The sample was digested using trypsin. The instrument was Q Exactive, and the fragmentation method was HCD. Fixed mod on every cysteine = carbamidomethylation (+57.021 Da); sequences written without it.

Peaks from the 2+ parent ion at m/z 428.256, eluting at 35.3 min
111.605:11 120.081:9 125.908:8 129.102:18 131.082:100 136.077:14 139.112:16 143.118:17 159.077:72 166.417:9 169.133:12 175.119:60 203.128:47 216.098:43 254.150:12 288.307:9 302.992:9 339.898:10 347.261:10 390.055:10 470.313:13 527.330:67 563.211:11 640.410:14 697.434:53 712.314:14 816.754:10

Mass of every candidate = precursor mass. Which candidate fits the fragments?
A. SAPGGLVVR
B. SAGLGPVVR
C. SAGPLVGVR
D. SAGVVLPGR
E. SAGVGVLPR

B

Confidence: high, 99%
Annotated peaks: 175.119 [y1], 470.313 [y4], 527.330 [y5], 640.410 [y6], 697.434 [y7], 159.077 [b2], 216.098 [b3], 131.082 [a2], 254.150 [internal GPV]